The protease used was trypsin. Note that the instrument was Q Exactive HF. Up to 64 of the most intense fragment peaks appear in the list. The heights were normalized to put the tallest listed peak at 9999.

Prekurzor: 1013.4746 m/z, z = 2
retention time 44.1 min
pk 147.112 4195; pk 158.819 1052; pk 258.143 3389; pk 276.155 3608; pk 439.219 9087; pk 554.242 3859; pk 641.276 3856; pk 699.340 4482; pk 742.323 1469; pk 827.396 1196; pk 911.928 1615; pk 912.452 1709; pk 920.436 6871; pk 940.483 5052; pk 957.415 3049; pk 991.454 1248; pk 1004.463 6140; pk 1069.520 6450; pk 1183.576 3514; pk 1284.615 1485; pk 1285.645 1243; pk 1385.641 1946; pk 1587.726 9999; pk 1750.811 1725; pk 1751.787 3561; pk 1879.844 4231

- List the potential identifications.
  ADQLRDQIENTTSDYEK [99%]

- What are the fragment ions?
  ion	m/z
y1+	147.112
y2-H2O+	258.143
y2+	276.155
y3+	439.219
y4+	554.242
y5+	641.276
b6+	699.340
y6+	742.323
b7+	827.396
y15-NH3++	911.928
y15++	920.436
b8+	940.483
y8+	957.415
p-H2O++	1004.463
b9+	1069.520
b10+	1183.576
b11+	1284.615
b12+	1385.641
b14+	1587.726
b15+	1750.811
b16+	1879.844

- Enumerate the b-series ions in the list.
  b6, b7, b8, b9, b10, b11, b12, b14, b15 and b16.